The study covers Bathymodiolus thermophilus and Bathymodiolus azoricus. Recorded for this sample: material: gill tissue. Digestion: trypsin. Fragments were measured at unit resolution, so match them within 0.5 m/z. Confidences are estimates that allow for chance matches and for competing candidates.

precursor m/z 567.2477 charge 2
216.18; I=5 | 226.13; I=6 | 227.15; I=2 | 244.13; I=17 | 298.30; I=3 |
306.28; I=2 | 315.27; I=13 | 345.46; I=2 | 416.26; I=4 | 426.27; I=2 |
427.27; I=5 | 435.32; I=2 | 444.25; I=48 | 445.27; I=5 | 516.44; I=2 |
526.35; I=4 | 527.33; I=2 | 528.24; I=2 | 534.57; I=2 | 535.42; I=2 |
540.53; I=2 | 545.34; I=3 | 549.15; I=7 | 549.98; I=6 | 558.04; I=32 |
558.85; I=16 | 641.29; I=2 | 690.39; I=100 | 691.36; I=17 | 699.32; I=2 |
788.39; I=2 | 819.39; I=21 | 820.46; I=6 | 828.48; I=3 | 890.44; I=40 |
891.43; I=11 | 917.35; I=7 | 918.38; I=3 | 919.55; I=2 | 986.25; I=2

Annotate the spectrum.
690.39 → y6
819.39 → y7
890.44 → y8
244.13 → b2
315.27 → b3
444.25 → b4
699.32 → b7
828.48 → b8
226.13 → b2-18
298.30 → b3-17
426.27 → b4-18
427.27 → b4-17
216.18 → a2
416.26 → a4
558.04 → precursor-18(2+)
445.27 → b4 iso1
691.36 → y6 iso1
820.46 → y7 iso1
891.43 → y8 iso1

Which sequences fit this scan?
NEAEPSAEMR, probability 99%

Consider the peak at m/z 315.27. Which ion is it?
The identity of the m/z 315.27 peak is b3: the first 3 residues (NEA), charge 1+.

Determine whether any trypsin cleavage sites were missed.
Missed sites: 0.

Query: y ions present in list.
y6, y7 and y8.